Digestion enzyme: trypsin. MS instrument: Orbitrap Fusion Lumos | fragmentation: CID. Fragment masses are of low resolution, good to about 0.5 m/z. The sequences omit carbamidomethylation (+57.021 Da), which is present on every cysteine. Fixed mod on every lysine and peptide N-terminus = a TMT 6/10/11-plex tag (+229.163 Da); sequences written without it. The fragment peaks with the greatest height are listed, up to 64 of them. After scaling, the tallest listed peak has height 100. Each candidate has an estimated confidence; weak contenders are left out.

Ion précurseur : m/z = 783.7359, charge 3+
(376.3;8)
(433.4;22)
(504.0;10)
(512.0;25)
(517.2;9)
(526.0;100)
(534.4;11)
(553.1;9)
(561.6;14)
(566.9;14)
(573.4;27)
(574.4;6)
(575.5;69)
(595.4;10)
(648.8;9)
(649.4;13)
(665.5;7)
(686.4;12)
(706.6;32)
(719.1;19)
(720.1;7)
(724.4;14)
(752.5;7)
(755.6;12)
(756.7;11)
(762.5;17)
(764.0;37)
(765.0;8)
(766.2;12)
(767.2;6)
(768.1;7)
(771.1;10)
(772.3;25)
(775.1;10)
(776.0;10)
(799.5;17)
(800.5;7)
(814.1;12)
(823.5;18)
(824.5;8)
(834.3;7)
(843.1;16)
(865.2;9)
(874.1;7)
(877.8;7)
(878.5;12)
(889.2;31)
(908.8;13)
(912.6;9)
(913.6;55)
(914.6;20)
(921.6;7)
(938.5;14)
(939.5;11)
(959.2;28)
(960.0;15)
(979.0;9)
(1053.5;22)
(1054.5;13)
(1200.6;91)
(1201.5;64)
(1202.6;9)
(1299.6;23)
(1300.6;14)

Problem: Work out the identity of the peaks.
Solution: 595.4 [y5], 724.4 [y6 +E], 823.5 [y7 +V], 938.5 [y8 +D], 1053.5 [y9 +D], 1200.6 [y10 +F], 1299.6 [y11 +V], 719.1 [y12++ +H], 776.0 [y13++ +N], 889.2 [y15++ +IL], 573.4 [b3 +EVD], 686.4 [b4 +I], 799.5 [b5 +L], 913.6 [b6 +N], 526.0 [b7++ +H], 575.5 [b8++ +V], 648.8 [b9++ +F], 706.6 [b10++ +D], 764.0 [b11++ +D], 877.8 [b13++ +VE], 921.6 [b14++ +S], 912.6 [b14-H2O++], 574.4 [b3 isotope], 800.5 [b5 isotope], 824.5 [y7 isotope], 914.6 [b6 isotope], 939.5 [y8 isotope], 1054.5 [y9 isotope], 1201.5 [y10 isotope], 1300.6 [y11 isotope]

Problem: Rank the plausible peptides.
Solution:
1. EVDILNHVFDDVESFVSR - 99%

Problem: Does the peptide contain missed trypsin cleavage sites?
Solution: There are none.

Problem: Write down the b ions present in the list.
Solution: b3, b4, b5, b6, b7, b8, b9, b10, b11, b13 and b14.

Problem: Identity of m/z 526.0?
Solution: You are looking at b7++ at m/z 526.0, which corresponds to the first 7 residues (EVDILNH), charge 2+.

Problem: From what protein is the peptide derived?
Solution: Epidermal growth factor receptor kinase substrate 8-like protein 1 (EPS8L1, Q8TE68), residues 257 to 274.